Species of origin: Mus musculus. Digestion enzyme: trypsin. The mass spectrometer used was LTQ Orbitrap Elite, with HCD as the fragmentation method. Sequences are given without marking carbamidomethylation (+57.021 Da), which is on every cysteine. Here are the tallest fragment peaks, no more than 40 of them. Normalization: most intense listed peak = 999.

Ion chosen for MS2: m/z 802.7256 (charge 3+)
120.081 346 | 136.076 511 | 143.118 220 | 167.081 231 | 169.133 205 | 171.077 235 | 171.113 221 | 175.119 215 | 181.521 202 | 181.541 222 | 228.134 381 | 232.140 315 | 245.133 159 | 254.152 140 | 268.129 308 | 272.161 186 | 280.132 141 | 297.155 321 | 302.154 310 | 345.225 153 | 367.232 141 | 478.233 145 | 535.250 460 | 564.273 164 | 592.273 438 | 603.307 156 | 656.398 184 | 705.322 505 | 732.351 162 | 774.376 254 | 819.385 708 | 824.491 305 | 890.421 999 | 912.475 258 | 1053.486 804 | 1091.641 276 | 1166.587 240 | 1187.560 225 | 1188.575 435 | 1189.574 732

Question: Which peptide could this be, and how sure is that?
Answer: AVTLQGNLDPCALYASEEEIGR
Probability: 99%
Competing matches: n/a

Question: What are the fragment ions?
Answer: 136.076 -> immonium Y | 143.118 -> a2 | 171.113 -> b2 | 175.119 -> y1 | 228.134 -> internal NL | 232.140 -> y2 | 254.152 -> b3-H2O | 272.161 -> b3 | 345.225 -> y3 | 367.232 -> b4-H2O | 603.307 -> y5 | 732.351 -> y6 | 819.385 -> y7 | 890.421 -> y8 | 912.475 -> b9 | 1053.486 -> y9

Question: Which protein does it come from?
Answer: Uroporphyrinogen decarboxylase (Urod, P70697), residues 298 to 319.

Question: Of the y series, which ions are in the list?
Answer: y1, y2, y3, y5, y6, y7, y8 and y9.